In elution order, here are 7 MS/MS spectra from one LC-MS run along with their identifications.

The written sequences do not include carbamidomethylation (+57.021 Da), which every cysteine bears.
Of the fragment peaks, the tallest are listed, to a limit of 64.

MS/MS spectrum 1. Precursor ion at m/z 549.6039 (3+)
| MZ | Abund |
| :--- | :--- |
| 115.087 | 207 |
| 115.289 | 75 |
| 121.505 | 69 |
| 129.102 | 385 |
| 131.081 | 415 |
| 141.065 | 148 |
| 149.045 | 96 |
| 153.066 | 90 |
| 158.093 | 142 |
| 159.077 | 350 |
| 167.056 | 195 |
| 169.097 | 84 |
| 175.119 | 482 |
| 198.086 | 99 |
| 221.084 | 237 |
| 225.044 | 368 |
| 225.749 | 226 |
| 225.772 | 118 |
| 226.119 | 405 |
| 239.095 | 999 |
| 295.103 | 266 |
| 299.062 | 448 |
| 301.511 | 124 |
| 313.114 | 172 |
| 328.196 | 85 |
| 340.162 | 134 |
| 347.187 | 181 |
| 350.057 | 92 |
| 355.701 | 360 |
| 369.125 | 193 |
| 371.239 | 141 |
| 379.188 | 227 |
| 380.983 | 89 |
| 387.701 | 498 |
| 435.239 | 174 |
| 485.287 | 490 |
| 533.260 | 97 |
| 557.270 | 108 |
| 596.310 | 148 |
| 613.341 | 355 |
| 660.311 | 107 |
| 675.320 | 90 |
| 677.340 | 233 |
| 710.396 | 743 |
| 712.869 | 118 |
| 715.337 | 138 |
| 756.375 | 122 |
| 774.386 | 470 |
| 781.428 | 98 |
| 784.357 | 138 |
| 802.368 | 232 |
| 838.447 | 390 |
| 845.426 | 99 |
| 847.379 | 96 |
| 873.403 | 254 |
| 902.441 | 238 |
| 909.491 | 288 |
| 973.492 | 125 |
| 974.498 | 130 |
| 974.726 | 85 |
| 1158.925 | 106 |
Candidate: ASGTNDKAGAPQNLM[+15.9949]R
Confidence in the match: confident
Alternatives: -
Fragment ions:
m/z 710.396: y_6-CH4SO
m/z 387.701: y_6 2+
m/z 175.119: y_1
m/z 774.386: y_6
m/z 131.081: a_2
m/z 226.119: GAP internal
m/z 838.447: y_8-CH4SO
m/z 355.701: y_6-CH4SO 2+
m/z 613.341: y_5-CH4SO
m/z 159.077: b_2
m/z 909.491: y_9-CH4SO
m/z 873.403: b_10
m/z 902.441: y_8
m/z 677.340: y_5
m/z 802.368: b_9
m/z 379.188: y_6-NH3 2+
m/z 435.239: y_3
m/z 141.065: b_2-H2O
m/z 158.093: y_1-NH3
m/z 371.239: y_3-CH4SO
m/z 784.357: b_9-H2O
m/z 340.162: PQN internal
m/z 974.498: y_9 isotope
m/z 973.492: y_9
m/z 660.311: y_5-NH3
m/z 198.086: b_3-H2O
m/z 845.426: y_7
m/z 781.428: y_7-CH4SO
m/z 153.066: y_2-NH3 2+
m/z 328.196: KAGA internal

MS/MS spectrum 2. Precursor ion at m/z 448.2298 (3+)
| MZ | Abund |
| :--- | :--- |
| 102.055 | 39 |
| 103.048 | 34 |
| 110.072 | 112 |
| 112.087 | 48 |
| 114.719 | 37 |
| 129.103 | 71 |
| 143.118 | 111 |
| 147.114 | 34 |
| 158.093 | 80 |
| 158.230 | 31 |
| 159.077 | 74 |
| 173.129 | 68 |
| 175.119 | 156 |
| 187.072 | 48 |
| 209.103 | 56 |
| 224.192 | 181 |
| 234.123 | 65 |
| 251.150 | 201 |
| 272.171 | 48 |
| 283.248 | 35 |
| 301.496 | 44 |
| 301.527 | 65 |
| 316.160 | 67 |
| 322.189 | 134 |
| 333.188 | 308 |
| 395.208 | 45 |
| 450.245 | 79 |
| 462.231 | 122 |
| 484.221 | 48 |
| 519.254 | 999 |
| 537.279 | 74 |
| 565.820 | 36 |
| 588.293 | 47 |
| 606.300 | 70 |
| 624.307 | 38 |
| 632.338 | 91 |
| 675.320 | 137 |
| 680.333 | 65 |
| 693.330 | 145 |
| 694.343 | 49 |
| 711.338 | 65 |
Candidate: LHAAGSSSLGEGTR
Confidence in the match: confident
Alternatives: -
Fragment ions:
m/z 519.254: y_5
m/z 333.188: y_3
m/z 251.150: b_2
m/z 175.119: y_1
m/z 693.330: b_8-H2O
m/z 322.189: b_3
m/z 462.231: y_4
m/z 110.072: immonium H
m/z 632.338: y_6
m/z 158.093: y_1-NH3
m/z 450.245: b_5
m/z 537.279: b_6
m/z 159.077: GT internal
m/z 606.300: b_7-H2O
m/z 316.160: y_3-NH3
m/z 711.338: b_8
m/z 209.103: HA internal
m/z 112.087: immonium R-NH3
m/z 187.072: GE internal
m/z 102.055: immonium E
m/z 624.307: b_7

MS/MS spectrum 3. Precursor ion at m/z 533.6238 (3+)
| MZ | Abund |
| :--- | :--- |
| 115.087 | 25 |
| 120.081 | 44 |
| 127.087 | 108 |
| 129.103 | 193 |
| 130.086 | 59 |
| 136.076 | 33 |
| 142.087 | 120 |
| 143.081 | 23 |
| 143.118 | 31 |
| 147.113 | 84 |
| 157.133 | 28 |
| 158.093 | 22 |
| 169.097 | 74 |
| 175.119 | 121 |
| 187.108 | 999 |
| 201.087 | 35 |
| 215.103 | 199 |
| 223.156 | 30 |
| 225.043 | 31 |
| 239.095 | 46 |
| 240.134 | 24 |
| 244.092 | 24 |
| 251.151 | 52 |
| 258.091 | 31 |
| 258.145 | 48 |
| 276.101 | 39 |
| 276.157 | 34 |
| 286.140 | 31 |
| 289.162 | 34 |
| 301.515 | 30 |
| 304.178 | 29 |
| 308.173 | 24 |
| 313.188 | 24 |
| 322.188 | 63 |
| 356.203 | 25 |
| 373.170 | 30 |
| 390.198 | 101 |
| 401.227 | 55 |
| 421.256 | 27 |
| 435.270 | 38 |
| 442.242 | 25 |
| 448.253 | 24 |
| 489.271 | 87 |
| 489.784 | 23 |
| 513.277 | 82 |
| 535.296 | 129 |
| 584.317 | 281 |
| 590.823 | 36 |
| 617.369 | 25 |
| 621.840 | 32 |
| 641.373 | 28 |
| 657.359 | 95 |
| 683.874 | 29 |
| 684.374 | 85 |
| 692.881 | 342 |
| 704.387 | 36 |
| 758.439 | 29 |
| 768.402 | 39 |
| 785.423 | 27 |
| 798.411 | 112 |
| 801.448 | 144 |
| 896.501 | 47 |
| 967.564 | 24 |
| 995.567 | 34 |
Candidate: DVAAGRLDPSKVNEK
Confidence in the match: confident
Alternatives: -
Fragment ions:
m/z 187.108: a_2
m/z 692.881: y_13 2+
m/z 215.103: b_2
m/z 129.103: y_1-H2O
m/z 801.448: y_7
m/z 798.411: b_8
m/z 390.198: y_3
m/z 657.359: y_12 2+
m/z 489.271: y_4
m/z 684.374: y_13-NH3 2+
m/z 147.113: y_1
m/z 130.086: y_1-NH3
m/z 401.227: y_7 2+
m/z 258.145: a_3
m/z 704.387: y_6
m/z 276.157: y_2
m/z 621.840: y_11 2+
m/z 286.140: b_3
m/z 373.170: y_3-NH3
m/z 683.874: y_13-H2O 2+
m/z 617.369: y_5
m/z 356.203: AAGR internal
m/z 442.242: GRLD internal
m/z 115.087: AA-CO internal
m/z 244.092: NE internal
m/z 313.188: PSK internal
m/z 143.081: AA internal

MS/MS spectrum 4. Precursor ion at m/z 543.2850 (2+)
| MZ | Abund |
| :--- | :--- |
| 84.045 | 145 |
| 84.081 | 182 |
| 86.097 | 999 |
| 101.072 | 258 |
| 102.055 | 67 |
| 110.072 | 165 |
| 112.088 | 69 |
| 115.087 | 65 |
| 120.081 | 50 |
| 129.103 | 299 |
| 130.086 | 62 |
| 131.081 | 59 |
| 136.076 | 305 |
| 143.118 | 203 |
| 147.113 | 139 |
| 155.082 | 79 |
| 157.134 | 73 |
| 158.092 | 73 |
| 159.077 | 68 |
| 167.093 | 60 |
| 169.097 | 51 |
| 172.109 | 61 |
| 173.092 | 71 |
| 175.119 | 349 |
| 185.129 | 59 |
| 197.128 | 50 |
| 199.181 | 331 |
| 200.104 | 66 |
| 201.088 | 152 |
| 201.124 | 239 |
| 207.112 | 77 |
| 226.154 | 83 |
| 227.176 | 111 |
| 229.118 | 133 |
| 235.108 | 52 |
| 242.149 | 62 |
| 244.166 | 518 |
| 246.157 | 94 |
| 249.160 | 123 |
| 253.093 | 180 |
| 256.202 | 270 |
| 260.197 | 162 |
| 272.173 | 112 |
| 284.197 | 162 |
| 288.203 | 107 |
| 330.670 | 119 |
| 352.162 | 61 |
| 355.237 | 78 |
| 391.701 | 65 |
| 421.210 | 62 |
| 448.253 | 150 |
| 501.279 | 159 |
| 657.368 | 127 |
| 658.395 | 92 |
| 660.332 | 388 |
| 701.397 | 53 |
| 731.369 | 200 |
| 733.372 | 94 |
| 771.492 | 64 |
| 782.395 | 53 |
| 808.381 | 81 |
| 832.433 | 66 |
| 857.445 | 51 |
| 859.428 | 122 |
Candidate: DLAEGVPQTR
Confidence in the match: fairly confident
Alternatives: -
Fragment ions:
m/z 86.097: immonium L/I
m/z 175.119: y_1
m/z 101.072: immonium Q
m/z 201.124: a_2
m/z 501.279: y_4
m/z 84.045: immonium E-H2O
m/z 229.118: b_2
m/z 657.368: y_6
m/z 158.092: y_1-NH3
m/z 112.088: immonium R-NH3
m/z 102.055: immonium E
m/z 857.445: y_8
Further peaks fit a co-eluting peptide: LLQAPDTATR (2+), giving b_2 227.176, b_3 355.237, y_4 448.253, y_6 660.332, y_7 731.369, y_8 859.428

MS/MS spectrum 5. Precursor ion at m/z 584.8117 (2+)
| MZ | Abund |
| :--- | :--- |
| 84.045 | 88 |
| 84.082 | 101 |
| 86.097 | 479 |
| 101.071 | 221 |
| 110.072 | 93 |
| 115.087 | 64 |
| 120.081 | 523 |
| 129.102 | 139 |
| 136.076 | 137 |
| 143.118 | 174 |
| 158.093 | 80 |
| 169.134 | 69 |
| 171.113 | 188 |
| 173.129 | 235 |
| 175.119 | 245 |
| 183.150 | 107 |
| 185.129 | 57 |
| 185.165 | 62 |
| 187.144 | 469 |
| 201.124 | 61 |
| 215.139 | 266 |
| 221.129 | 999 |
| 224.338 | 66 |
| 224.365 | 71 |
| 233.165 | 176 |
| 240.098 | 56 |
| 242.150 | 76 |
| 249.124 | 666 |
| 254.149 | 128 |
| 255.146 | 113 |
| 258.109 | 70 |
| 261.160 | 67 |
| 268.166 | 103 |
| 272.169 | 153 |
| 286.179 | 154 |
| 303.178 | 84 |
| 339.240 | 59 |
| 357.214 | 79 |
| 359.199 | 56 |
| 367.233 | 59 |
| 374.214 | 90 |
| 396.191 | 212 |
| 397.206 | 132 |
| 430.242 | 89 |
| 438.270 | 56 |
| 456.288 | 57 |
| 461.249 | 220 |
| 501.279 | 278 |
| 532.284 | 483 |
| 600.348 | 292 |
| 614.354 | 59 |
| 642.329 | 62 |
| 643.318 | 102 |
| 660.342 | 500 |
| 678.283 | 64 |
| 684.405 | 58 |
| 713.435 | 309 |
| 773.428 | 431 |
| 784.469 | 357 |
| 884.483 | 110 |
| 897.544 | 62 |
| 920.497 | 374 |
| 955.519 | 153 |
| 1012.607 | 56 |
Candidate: TFFLQASAAGR
Confidence in the match: confident
Alternatives: -
Fragment ions:
m/z 221.129: a_2
m/z 249.124: b_2
m/z 120.081: immonium F
m/z 660.342: y_7
m/z 532.284: y_6
m/z 86.097: immonium L/I
m/z 773.428: y_8
m/z 920.497: y_9
m/z 175.119: y_1
m/z 101.071: immonium Q
m/z 461.249: y_5
m/z 396.191: b_3
m/z 233.165: FL-CO internal
m/z 643.318: y_7-NH3
m/z 374.214: y_4
m/z 84.045: immonium Q-NH3
m/z 303.178: y_3
m/z 158.093: y_1-NH3
m/z 242.150: LQ internal
m/z 261.160: FL internal
m/z 642.329: y_7-H2O

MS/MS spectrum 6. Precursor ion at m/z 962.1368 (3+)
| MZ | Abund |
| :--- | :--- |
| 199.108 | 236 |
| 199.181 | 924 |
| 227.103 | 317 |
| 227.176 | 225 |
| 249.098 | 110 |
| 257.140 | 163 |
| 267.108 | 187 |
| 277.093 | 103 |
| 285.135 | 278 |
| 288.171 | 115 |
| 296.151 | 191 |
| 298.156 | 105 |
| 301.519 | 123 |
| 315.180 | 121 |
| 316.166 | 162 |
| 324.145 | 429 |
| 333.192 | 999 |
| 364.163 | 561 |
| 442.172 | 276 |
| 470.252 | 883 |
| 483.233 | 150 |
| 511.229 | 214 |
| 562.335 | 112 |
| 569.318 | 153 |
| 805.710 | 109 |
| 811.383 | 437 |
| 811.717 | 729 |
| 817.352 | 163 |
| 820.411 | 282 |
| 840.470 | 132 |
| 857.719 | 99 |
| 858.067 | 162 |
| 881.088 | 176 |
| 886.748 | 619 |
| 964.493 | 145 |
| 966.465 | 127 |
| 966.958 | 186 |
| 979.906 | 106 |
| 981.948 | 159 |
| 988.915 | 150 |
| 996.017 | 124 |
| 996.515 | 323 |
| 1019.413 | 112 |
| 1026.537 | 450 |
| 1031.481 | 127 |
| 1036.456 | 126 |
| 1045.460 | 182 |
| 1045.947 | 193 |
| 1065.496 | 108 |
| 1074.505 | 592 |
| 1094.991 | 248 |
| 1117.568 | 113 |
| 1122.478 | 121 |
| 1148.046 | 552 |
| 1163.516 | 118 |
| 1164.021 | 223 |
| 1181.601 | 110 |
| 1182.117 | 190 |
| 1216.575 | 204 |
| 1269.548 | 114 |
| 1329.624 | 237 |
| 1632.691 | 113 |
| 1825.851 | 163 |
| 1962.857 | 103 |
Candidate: LLPEHFSEYEVREGGDGEGTLVHWK
Confidence in the match: fairly confident
Alternatives: -
Fragment ions:
m/z 333.192: y_2
m/z 199.181: a_2
m/z 470.252: y_3
m/z 886.748: y_23 3+
m/z 1074.505: y_19 2+
m/z 364.163: PEH internal
m/z 1148.046: y_20 2+
m/z 1026.537: y_9
m/z 820.411: y_15 2+
m/z 1329.624: y_23 2+
m/z 227.176: b_2
m/z 511.229: PEHF internal
m/z 1216.575: y_21 2+
m/z 316.166: y_2-NH3
m/z 569.318: y_4
m/z 840.470: y_7
m/z 966.465: y_17 2+
m/z 315.180: y_2-H2O
m/z 1065.496: y_19-H2O 2+

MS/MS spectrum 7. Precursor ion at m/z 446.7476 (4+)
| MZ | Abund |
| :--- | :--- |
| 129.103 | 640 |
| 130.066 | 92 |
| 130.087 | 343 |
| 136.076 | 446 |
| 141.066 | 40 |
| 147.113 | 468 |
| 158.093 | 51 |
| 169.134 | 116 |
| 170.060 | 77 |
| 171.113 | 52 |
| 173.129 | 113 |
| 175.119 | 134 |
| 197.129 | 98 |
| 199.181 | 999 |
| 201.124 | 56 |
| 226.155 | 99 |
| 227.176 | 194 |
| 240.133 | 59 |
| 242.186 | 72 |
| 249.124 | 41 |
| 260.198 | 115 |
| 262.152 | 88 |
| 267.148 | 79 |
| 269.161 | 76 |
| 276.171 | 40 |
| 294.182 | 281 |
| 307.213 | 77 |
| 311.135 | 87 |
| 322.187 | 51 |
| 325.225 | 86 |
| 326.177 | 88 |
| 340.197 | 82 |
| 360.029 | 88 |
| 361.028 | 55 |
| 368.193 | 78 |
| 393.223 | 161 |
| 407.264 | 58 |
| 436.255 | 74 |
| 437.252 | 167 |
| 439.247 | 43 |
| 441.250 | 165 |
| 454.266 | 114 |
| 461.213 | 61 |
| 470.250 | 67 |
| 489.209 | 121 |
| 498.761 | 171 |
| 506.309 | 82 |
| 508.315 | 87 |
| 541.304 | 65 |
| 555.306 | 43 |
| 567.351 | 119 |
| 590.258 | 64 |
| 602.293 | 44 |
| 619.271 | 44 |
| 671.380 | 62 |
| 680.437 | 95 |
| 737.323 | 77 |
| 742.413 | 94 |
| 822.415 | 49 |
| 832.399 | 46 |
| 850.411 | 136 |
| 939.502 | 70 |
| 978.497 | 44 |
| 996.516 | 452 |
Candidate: KPVEILKEENYFFK
Confidence in the match: confident
Alternatives: -
Fragment ions:
m/z 129.103: y_1-H2O
m/z 147.113: y_1
m/z 136.076: immonium Y
m/z 130.087: y_1-NH3
m/z 294.182: y_2
m/z 441.250: y_3
m/z 567.351: b_5
m/z 454.266: b_4
m/z 226.155: b_2
m/z 680.437: b_6
m/z 325.225: b_3
m/z 307.213: b_3-H2O
m/z 436.255: b_4-H2O
m/z 276.171: y_2-H2O

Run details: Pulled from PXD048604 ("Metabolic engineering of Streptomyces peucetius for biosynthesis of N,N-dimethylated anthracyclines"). This one is from Streptomyces peucetius subsp. caesius. Protease for the digest: trypsin. Fragment spectra were generated by HCD and measured on Q Exactive HF.